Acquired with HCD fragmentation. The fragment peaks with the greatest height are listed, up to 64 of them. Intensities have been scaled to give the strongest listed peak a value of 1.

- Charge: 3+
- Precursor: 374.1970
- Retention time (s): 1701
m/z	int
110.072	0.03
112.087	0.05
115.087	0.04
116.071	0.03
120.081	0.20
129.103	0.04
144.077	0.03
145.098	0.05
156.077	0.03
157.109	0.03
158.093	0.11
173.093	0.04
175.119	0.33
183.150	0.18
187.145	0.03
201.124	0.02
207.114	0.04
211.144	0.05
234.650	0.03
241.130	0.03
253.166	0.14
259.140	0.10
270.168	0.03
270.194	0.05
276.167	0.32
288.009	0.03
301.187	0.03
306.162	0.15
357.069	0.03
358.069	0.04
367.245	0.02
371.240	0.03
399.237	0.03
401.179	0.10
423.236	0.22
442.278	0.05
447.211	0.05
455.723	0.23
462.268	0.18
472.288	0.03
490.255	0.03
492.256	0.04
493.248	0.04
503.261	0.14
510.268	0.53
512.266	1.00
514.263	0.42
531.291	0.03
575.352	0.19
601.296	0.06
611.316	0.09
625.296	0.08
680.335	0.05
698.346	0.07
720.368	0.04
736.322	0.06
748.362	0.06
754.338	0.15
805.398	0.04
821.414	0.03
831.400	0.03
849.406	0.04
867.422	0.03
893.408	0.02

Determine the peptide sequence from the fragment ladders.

For precursor m/z 374.1970 and charge 3+: neutral mass 1119.569 Da.

y series from the C-terminal end, starting value H2O + H+ (19.018):
y1 175.119: +156.101 = R
y2 276.167: +101.048 = T
y3 423.236: +147.069 = F
y4 510.268: +87.032 = S
y5 625.296: +115.028 = D
y6 754.338: +129.042 = E
End of the y ladder to MH+: 366.24 = a gap that this step does not resolve

b series, N-terminal end first, starting from the mass of a proton (1.007):
b2 211.144: +210.137 = a gap that may be L/I + P (this step gives no order)
b3 367.245: +156.101 = R
b5 611.316: +244.071 = a gap that may be D + E, or M(+15.99) + P (this step gives no order)
b6 698.346: +87.030 = S
Step from the final b ion to the whole peptide (MH+ - H2O): 404.22 = a gap that this step does not resolve

Reading, N- to C-terminus: (210.137 Da)REDSFTR (unresolved stretches are given as masses).

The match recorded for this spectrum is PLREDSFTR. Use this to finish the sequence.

The gap of 210.137 is PL, calculated 210.137.
The whole peptide comes to 1119.567 Da, against 1119.569 measured.

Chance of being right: 99%
Assignments:
- 112.087: R-17 immonium
- 120.081: F immonium
- 157.109: y1-18
- 158.093: y1-17
- 175.119: y1
- 183.150: a2
- 211.144: b2
- 259.140: y2-17
- 270.194: int LR
- 276.167: y2
- 306.162: b5^2
- 367.245: b3
- 399.237: int LRE
- 401.179: int RED
- 423.236: y3
- 447.211: y7-17^2
- 455.723: y7^2
- 492.256: y4-18
- 503.261: y8-18^2
- 510.268: y4
- 512.266: y8^2
- 514.263: int LRED
- 611.316: b5
- 625.296: y5
- 680.335: b6-18
- 698.346: b6
- 736.322: y6-18
- 754.338: y6
- 893.408: y7-17